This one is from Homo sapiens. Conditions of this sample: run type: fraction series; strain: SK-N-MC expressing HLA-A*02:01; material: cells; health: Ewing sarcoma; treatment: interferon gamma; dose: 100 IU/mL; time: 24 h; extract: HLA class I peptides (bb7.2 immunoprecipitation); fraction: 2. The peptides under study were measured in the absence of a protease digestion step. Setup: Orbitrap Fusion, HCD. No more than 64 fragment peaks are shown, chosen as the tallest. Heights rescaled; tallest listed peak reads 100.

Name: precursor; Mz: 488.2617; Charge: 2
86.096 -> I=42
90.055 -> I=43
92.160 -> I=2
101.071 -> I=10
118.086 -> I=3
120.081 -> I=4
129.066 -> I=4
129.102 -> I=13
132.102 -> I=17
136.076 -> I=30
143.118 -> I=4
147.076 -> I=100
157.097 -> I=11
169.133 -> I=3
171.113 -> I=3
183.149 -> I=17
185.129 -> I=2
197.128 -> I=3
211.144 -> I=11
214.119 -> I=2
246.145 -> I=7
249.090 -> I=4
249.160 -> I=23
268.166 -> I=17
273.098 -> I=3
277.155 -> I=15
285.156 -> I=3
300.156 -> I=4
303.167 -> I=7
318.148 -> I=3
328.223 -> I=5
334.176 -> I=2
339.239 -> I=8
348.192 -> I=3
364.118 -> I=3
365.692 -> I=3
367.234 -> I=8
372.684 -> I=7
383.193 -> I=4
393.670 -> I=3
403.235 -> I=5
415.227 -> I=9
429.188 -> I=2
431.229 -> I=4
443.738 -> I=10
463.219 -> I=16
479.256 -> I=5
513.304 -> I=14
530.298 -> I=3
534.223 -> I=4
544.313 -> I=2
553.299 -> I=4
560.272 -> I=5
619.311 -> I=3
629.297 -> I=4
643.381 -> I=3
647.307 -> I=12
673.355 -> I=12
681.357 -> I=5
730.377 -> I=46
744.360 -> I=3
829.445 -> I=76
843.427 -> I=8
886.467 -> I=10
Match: YLADPLGVGA (0.99)
Precursor error: +1.6 ppm; Matched intensity: 78%; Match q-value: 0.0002; Protein: Uridine diphosphate glucose pyrophosphatase NUDT22 (NUDT22, Q9BRQ3); Protein positions: 116-125; Observed mass: 974.509 Da
Matched peaks:
90.055: y1+ +A
147.076: y2+ +G
246.145: y3+ +V
303.167: y4+ +G
513.304: y6+ +PL
277.155: b2+ +YL
348.192: b3+ +A
463.219: b4+ +D
560.272: b5+ +P
673.355: b6+ +L
730.377: b7+ +G
829.445: b8+ +V
886.467: b9+ +G
129.066: y2-H2O+
285.156: y4-H2O+
681.357: y8-H2O+
249.160: a2+
479.256: precursor-H2O++
129.102: int(GV-CO)
143.118: int(LG-CO)
157.097: int(GV)
171.113: int(LG)
183.149: int(PL-CO)
185.129: int(LA)
211.144: int(PL)
214.119: int(GVG)
268.166: int(PLG)
300.156: int(LAD)
367.234: int(PLGV)
383.193: int(DPLG)
86.096: imm. L/I
136.076: imm. Y